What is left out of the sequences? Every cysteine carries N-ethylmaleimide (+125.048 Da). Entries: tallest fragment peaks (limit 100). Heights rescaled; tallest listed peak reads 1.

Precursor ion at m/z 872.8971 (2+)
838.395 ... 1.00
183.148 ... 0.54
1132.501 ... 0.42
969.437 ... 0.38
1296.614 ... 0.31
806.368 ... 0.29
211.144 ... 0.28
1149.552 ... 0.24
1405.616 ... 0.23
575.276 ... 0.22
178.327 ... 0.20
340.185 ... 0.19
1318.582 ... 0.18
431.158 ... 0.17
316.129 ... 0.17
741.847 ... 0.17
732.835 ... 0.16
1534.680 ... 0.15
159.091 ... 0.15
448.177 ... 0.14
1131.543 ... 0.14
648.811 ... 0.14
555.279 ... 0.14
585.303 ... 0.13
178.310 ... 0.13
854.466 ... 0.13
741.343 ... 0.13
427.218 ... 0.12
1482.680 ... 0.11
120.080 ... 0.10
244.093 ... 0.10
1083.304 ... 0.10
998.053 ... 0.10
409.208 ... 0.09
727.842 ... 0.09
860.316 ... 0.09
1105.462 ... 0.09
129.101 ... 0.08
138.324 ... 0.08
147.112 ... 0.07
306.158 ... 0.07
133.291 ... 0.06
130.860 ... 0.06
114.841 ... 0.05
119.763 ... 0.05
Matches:
* PIESWYMPGETYGSK	99%
Mods: none
Chemical formula: C80H113N17O25S
Theoretical neutral mass: 1743.7814 Da
Precursor mass error: -1.0 ppm
Cleavages seen: 9 of 14
Fragment ions:
129.101,y1-H2O
147.112,y1
159.091,Imm-W
183.148,a2
211.144,b2
340.185,b3
409.208,b4-H2O
427.218,b4
555.279,y5
741.343,y7
838.395,y8
969.437,y9
1132.501,y10
1318.582,y11
1405.616,y12

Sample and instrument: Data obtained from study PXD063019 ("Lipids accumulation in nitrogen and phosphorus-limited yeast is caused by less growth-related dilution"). Organisms in this study: Yarrowia lipolytica and Rhodotorula toruloides. Proteins were proteolysed with trypsin. MS/MS fragmentation: HCD.